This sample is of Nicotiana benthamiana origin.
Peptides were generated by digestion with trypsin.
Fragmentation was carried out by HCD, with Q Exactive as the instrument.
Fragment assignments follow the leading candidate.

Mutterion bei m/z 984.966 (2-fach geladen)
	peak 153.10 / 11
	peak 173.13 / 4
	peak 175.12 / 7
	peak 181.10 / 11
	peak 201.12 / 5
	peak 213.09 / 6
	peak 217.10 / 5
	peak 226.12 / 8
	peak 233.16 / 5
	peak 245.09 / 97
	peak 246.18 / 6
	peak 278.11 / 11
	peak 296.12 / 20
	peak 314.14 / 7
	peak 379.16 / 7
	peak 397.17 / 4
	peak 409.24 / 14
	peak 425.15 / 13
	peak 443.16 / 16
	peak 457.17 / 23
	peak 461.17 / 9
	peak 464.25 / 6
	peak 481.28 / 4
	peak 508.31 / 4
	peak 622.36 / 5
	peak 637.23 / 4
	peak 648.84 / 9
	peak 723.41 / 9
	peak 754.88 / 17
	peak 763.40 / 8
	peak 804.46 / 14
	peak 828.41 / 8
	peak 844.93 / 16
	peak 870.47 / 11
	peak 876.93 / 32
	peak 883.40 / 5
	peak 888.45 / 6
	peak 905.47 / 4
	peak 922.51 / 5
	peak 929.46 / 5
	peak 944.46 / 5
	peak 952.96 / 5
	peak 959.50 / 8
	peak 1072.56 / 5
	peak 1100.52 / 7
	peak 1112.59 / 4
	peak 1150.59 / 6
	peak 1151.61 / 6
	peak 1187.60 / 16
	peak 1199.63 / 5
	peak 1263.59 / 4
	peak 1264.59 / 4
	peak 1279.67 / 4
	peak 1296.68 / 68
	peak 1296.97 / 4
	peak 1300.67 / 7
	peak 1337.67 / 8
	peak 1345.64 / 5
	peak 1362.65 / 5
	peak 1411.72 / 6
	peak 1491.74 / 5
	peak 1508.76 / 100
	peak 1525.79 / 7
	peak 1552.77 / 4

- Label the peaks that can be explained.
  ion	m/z
y2 +VK	246.18
y3 +Y	409.24
y4 +V	508.31
y5 +N	622.36
y6 +T	723.41
y7 +F	870.47
y9 +EL	1112.59
y10 +S	1199.63
y11 +P	1296.68
y11^2	648.84
y12 +D	1411.72
y13 +P	1508.76
y13^2	754.88
y14^2 +M(+15.99)	828.41
y15^2 +P	876.93
b3 +ESP	314.14
b4 +M(+15.99)	461.17
y11-17	1279.67
y13-17	1491.74
y15-64^2	844.93
b3-18	296.12
b4-64	397.17
b4-18	443.16
precursor-64^2	952.96
internal PD	213.09
internal PM(+15.99)-28	217.10
internal PM(+15.99)	245.09
internal PM(+15.99)PD	457.17

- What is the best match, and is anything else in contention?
  ESPM(+15.99)PDPSELFTNVYVK
Probability correct: 0.99

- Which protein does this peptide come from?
  Pyruvate dehydrogenase E1 component subunit alpha (LOC104232648, A0A1U7XB99, Nicotiana sylvestris), residues 357 to 373; number of other genes with the same peptide: 4.

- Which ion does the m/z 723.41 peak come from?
  You are looking at y6 at m/z 723.41, which corresponds to the last 6 residues (TNVYVK), charge 1+.

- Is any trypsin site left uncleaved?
  There are none.

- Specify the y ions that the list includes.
  y2, y3, y4, y5, y6, y7, y9, y10, y11, y12, y13, y14 and y15.